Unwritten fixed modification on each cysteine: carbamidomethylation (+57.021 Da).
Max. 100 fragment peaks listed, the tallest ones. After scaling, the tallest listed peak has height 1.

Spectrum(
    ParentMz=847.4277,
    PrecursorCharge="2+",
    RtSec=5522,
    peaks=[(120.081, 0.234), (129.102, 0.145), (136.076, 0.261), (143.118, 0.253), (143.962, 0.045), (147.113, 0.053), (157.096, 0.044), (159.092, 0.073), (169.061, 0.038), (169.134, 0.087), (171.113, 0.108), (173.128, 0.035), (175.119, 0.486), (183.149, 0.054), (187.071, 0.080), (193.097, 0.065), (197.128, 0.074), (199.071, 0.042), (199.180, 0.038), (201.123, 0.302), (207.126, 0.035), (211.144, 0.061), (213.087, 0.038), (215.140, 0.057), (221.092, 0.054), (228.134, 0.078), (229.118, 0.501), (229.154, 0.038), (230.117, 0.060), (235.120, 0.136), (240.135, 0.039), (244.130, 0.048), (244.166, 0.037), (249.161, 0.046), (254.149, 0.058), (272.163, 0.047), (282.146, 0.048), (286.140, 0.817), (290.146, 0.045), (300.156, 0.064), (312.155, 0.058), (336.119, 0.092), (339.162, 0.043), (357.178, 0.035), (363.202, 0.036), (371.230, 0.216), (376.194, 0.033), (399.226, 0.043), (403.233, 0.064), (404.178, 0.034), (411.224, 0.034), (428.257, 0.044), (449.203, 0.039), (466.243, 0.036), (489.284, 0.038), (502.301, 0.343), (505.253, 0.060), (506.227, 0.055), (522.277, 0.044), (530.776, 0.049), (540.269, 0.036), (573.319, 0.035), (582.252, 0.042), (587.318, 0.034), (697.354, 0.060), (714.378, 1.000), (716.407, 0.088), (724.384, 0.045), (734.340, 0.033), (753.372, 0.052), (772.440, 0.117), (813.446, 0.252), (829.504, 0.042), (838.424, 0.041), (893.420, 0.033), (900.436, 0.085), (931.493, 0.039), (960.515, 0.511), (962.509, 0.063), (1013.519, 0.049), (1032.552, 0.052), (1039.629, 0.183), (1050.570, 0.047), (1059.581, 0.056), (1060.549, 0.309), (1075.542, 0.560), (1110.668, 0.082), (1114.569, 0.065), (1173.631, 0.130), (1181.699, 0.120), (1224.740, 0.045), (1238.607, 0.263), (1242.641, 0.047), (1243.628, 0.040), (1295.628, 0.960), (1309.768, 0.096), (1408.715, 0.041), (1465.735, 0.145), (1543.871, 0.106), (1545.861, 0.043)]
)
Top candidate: VEGIGYDFVPDVLDR [secure, 99%]
Modifications: none | Chemical formula: C77H116N18O25 | Precursor mass error: +2.9 ppm | Explained intensity: 69% | Bond coverage: 12 of 14 | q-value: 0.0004 | Precursor neutral mass: 1692.841 Da | Stretches of unproven order: V1-E2, P10-D11
Assignments: 120.08 -> imm(F), 136.08 -> imm(Y), 143.12 -> int(GI-CO), 169.06 -> int(EG-H2O), 169.13 -> int(VP-CO), 171.11 -> int(GI), 175.12 -> y1, 187.07 -> int(EG), 193.10 -> int(GY-CO), 197.13 -> int(VP), 201.12 -> a2, 213.09 -> int(PD), 221.09 -> int(GY), 228.13 -> int(GIG), 229.12 -> b2, 282.15 -> int(EGI-H2O), 286.14 -> b3, 290.15 -> y2, 300.16 -> int(EGI), 312.16 -> int(VPD), 336.12 -> int(GYD), 357.18 -> int(EGIG), 371.23 -> a4, 399.23 -> b4, 403.23 -> y3, 411.22 -> int(VPDV), 449.20 -> int(IGYD), 502.30 -> y4, 540.27 -> int(PDVLD), 697.35 -> y6-NH3, 714.38 -> y6, 734.34 -> b7, 813.45 -> y7, 838.42 -> precursor-H2O++, 960.52 -> y8, 1075.54 -> y9, 1238.61 -> y10, 1295.63 -> y11, 1408.72 -> y12, 1465.74 -> y13

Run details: The sample was taken from Sporothrix sp. enzyme=trypsin. The mass spectrometer used was Orbitrap Exploris 480, with HCD as the fragmentation method.